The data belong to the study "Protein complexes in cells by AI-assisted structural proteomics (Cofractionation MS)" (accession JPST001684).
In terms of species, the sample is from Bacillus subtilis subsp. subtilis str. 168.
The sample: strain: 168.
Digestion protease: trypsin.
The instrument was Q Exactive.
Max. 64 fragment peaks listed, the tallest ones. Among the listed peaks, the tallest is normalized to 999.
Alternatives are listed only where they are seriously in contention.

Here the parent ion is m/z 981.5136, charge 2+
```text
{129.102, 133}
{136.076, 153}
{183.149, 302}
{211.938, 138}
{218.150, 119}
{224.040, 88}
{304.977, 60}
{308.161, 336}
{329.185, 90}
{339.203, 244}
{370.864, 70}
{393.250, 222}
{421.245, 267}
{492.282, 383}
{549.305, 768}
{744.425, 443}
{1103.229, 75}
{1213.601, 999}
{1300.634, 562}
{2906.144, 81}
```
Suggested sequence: (-17.03)-QVPIAGLSPDQEPSAASLAK
Probability correct: 0.90
Mods: cyclisation to pyroglutamate on the N-terminus
Molecular formula: C86H140N22O30
Monoisotopic mass: 1961.0106 Da
Matched intensity: 81%
Bonds covered: 8 of 19
From protein: High-affinity zinc uptake system protein ZnuA (znuA, O34966)
Protein's organism: Bacillus subtilis
Measured neutral mass: 1961.013 Da
Peak annotations: 129.102 is y1-H2O, 218.150 is y2, 308.161 is b3, 339.203 is int(PIAG), 393.250 is a4, 421.245 is b4, 492.282 is b5, 549.305 is b6, 744.425 is y8, 1213.601 is y12, 1300.634 is y13